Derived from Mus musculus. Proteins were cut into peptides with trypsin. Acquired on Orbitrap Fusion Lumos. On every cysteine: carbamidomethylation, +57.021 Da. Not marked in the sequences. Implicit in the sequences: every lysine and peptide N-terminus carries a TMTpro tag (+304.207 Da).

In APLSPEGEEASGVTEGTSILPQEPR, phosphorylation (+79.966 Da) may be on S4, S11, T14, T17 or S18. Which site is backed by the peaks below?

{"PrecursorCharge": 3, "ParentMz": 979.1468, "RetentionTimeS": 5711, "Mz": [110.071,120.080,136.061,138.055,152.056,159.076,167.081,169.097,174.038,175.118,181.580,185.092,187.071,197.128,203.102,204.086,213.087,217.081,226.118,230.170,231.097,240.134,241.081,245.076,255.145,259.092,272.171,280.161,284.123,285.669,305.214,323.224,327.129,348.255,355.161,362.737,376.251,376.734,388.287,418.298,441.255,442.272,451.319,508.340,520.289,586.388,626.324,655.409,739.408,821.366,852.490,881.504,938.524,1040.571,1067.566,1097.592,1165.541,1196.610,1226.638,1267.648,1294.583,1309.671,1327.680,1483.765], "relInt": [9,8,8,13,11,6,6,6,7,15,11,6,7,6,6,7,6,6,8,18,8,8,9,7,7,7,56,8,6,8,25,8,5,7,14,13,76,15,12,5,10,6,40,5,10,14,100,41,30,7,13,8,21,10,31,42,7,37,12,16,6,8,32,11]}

Site: S4. Peptide: APLS(+79.97)PEGEEASGVTEGTSILPQEPR. b(8) at 1165.541 and b(9) at 1294.583 can be matched with the modification on S4, but not with it on S11. Putting the modification on S4 matches b(8) at 1165.541, y(12) at 1327.680 and y(14) at 1483.765; putting it on T14 does not. There is a fit between y(10) at 1097.592, y(11) at 1226.638 and y(12) at 1327.680 and S4, and none between y(10) at 1097.592, y(11) at 1226.638 and y(12) at 1327.680 and T17.

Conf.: confident, 99%
Fragment assignments: 159.076 (int(AS)); 175.118 (y(1)); 187.071 (int(EG)); 203.102 (int(TE-CO)); 213.087 (int(TE-H2O)); 226.118 (int(PQ)); 231.097 (int(TE)); 241.081 (int(EE-H2O)); 255.145 (y(2)-NH3); 259.092 (int(EE)); 272.171 (y(2)); 284.123 (int(PEG)); 305.214 (whole tag); 348.255 (a(1)); 355.161 (int(PQE)); 376.251 (b(1)); 586.388 (b(3)); 626.324 (y(5)); 655.409 (b(4)-H3PO4); 739.408 (y(6)); 852.490 (y(7)); 881.504 (b(6)-H3PO4); 938.524 (b(7)-H3PO4); 1040.571 (y(9)); 1067.566 (b(8)-H3PO4); 1097.592 (y(10)); 1165.541 (b(8)); 1196.610 (b(9)-H3PO4); 1226.638 (y(11)); 1267.648 (b(10)-H3PO4); 1294.583 (b(9)); 1309.671 (y(12)-H2O); 1327.680 (y(12)); 1483.765 (y(14))